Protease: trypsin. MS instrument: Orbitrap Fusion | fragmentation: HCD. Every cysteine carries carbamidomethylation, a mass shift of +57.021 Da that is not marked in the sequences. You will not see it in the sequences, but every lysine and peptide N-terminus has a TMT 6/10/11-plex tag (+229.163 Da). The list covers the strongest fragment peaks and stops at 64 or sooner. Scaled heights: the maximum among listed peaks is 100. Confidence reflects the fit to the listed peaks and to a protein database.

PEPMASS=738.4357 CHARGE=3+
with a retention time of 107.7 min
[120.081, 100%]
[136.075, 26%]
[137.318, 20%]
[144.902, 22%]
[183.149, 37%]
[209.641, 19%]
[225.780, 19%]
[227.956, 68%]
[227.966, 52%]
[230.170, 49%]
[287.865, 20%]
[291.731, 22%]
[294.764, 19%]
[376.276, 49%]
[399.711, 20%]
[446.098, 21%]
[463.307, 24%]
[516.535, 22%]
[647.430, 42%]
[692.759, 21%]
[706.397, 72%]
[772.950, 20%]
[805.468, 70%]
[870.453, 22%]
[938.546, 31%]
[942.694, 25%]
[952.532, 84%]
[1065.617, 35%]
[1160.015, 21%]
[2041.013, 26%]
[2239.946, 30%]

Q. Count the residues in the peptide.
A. Residue count: 15.

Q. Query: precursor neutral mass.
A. 2212.285 Da, which is the difference m/z − 1.00728 multiplied by 3.

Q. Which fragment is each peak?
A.
120.081 → imm F
136.075 → imm Y
230.170 → tag ion
376.276 → y1
463.307 → y2
647.430 → y4
706.397 → b4
805.468 → b5
938.546 → y6
952.532 → b6
1065.617 → b7

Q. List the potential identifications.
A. ISFEVFLPIYQAISK - 99%

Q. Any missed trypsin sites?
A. No missed cleavages.

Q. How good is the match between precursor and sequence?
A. m/z calculated: 738.4377. Resulting error: -2.7 ppm.

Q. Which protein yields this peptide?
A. Myosin-2 essential light chain (Mlc-c, P54357), residues 61 to 75.